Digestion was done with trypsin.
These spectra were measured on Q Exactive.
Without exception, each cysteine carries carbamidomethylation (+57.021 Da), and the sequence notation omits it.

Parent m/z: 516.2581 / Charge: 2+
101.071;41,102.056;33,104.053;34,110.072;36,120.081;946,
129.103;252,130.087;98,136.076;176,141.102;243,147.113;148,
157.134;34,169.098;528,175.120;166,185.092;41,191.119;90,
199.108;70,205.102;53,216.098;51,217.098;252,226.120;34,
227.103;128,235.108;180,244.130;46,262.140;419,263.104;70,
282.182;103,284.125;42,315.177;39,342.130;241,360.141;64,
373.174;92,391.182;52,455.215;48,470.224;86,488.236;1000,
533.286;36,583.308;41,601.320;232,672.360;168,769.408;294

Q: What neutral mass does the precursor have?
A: By the relation M = (m/z − 1.00728) × 2, M is 1030.502 Da.

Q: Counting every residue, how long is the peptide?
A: Its length is 9 residues.

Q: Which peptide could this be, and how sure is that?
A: FDPALPEDK
Estimated probability: 99%
Next best: -

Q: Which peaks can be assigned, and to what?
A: y1 (147.11), y2 (262.14), y3 (391.18), y4 (488.24), y5 (601.32), y6 (672.36), y7 (769.41), b2 (263.10), y1-18 (129.10), y1-17 (130.09), y2-18 (244.13), y3-18 (373.17), y4-18 (470.22), y5-18 (583.31), a2 (235.11), int PA-28 (141.10), int PA (169.10), int PE-28 (199.11), int PE (227.10), int PAL (282.18), int DPA (284.13), int PED (342.13), int LPED (455.22), imm E (102.06), imm F (120.08)